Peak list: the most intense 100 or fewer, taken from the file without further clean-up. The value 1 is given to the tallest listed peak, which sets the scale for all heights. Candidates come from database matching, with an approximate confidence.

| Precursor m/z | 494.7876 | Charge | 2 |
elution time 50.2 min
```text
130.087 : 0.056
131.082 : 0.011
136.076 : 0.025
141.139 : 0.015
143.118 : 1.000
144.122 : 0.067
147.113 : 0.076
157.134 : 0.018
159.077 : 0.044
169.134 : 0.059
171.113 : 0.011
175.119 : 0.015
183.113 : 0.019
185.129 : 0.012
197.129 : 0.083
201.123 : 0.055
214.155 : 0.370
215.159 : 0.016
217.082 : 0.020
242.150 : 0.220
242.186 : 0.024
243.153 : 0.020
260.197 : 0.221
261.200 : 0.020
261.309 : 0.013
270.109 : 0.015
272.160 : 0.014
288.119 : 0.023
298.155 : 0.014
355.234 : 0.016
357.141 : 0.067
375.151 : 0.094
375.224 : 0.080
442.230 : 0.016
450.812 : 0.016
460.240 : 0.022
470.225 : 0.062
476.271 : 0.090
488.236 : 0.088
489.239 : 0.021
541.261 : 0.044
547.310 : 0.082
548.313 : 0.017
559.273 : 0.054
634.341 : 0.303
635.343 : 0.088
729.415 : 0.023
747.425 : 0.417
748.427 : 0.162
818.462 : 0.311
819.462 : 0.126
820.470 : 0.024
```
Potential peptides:
#1 [+57.0215]-IALSATDLK, 85%
#2 something else, 15%
Elemental formula: C43H77N11O15
Precursor mass error: +0.6 ppm
Share of listed intensity explained: 87%
Protein: Myomesin-1 (Myom1, Q62234)
Organism: Mus musculus
Precursor neutral mass: 987.561 Da
Order not fixed by the main ion series: none
Fragment annotation: y1-NH3 = 130.087, int(SA-CO) = 131.082, a1 = 143.118, a1 M+1 = 144.122, y1 = 147.113, int(AL-CO) = 157.134, int(SA) = 159.077, b1 = 171.113, int(LS-H2O) = 183.113, int(AL) = 185.129, int(LS) = 201.123, a2 = 214.155, a2 M+1 = 215.159, int(TD) = 217.082, b2 = 242.150, y2-H2O = 242.186, b2 M+1 = 243.153, y2 = 260.197, y2 M+1 = 261.200, int(ATD-H2O) = 270.109, int(ALS) = 272.160, int(ATD) = 288.119, b3 = 355.234, int(SATD) = 375.151, y3 = 375.224, y4 = 476.271, y5 = 547.310, y5 M+1 = 548.313, y6 = 634.341, y6 M+1 = 635.343, y7-H2O = 729.415, y7 = 747.425, y7 M+1 = 748.427, y8 = 818.462, y8 M+1 = 819.462, y8 M+2 = 820.470

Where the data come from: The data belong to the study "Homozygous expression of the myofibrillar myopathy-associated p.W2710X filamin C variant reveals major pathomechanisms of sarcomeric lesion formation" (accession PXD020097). The specimen is from Mus musculus. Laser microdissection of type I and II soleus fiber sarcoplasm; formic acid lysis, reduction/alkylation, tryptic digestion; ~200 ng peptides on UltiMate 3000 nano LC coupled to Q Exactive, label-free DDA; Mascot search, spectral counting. Conditions of this sample: material: soleus muscle fiber sarcoplasm, laser-microdissected; extract: tryptic digest. Digest: trypsin. Tandem mass spectra were obtained on Q Exactive.